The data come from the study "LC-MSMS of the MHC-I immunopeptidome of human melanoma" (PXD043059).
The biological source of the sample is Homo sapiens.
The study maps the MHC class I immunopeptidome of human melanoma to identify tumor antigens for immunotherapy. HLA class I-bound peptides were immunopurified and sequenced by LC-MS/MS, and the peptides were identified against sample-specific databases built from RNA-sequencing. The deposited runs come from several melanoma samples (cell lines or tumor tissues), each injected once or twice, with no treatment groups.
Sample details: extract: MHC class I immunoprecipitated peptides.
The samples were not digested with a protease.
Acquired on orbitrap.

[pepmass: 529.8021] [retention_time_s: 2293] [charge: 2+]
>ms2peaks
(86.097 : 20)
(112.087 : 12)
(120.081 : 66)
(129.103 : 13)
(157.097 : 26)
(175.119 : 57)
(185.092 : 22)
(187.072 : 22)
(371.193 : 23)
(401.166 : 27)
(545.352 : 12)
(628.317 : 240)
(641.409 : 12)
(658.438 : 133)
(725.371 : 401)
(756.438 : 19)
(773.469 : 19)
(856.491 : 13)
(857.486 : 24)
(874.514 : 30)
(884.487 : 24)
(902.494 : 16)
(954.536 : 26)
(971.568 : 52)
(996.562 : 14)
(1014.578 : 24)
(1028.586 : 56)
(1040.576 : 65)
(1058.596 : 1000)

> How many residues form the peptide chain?
9 amino acid residues.

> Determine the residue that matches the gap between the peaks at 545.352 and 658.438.
Delta = 113.086; match: leucine or isoleucine (L/I) (residue mass 113.084).

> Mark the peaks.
{"175.119": "y1", "545.352": "y4", "658.438": "y5", "773.469": "y6", "874.514": "y7", "971.568": "y8", "185.092": "b2", "401.166": "b4", "884.487": "b8", "641.409": "y5-17", "756.438": "y6-17", "856.491": "y7-18", "857.486": "y7-17", "954.536": "y8-17", "157.097": "a2", "1058.596": "precursor", "86.097": "imm. L/I", "112.087": "imm. R-17"}

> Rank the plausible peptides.
SPTDITLRR [99%]